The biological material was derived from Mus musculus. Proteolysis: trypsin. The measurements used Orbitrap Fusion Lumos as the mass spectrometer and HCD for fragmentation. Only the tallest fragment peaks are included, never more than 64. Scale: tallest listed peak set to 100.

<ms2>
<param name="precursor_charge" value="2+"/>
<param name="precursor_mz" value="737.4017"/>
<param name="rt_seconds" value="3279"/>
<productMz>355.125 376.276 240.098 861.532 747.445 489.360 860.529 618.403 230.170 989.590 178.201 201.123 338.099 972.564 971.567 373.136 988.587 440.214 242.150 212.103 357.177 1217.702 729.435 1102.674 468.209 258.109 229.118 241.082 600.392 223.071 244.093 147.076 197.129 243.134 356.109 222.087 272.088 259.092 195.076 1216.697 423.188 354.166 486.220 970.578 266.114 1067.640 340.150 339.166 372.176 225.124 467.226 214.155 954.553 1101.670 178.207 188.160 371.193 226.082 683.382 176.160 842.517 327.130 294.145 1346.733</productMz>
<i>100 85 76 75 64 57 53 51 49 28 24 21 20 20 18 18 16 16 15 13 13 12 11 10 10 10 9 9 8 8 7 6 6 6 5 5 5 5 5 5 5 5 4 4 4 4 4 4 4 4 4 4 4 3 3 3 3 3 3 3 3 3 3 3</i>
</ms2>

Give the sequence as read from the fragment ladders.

The precursor ion at m/z 737.4017 carries charge 2+, so its neutral mass is 1472.789 Da.

y series, read from the C-terminus, beginning at water plus a proton (19.018):
y1 376.276: +357.258 = K(+229.16)
y2 489.360: +113.084 = L/I
y3 618.403: +129.043 = E
y4 747.445: +129.042 = E
y5 860.529: +113.084 = L/I
y6 988.587: +128.058 = Q
y7 1101.670: +113.083 = L/I
y8 1216.697: +115.027 = D
Subtract the last y ion from the whole peptide (MH+): 257.10 = a gap that could be A + W, or C(+57.02) + P, or E + Q

b series, N-terminal end first, starting from the mass of a proton (1.007):
b2 258.109: +257.102 = a gap that could be A + W, or C(+57.02) + P, or E + Q
b3 373.136: +115.027 = D
b4 486.220: +113.084 = L/I

So far the sequence reads {257.102}DLQLEELK[+229.1629], with masses in place of the unread parts. L stands for leucine or isoleucine, which have the same mass.

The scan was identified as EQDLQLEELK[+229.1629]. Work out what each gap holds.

EQ accounts for the 257.102 gap (calc. 257.101).
Its calculated mass is 1472.793 Da, and the precursor gives 1472.789.

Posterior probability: 0.99
Matched peaks: 376.28 (y1+); 489.36 (y2+); 618.40 (y3+); 747.45 (y4+); 860.53 (y5+); 988.59 (y6+); 1101.67 (y7+); 1216.70 (y8+); 258.11 (b2+); 373.14 (b3+); 486.22 (b4+); 600.39 (y3-H2O+); 729.44 (y4-H2O+); 842.52 (y5-H2O+); 970.58 (y6-H2O+); 971.57 (y6-NH3+); 240.10 (b2-H2O+); 241.08 (b2-NH3+); 355.13 (b3-H2O+); 356.11 (b3-NH3+); 468.21 (b4-H2O+); 201.12 (int(DL-CO)); 214.16 (int(LQ-CO)); 225.12 (int(LE-H2O)); 229.12 (int(DL)); 242.15 (int(LQ)); 243.13 (int(LE)); 244.09 (int(QD)); 259.09 (int(EE)); 354.17 (int(LEE-H2O)); 357.18 (int(QDL)); 371.19 (int(QLE)); 372.18 (int(LEE)); 230.17 (tag ion); 972.56 (y6-NH3+ isotope)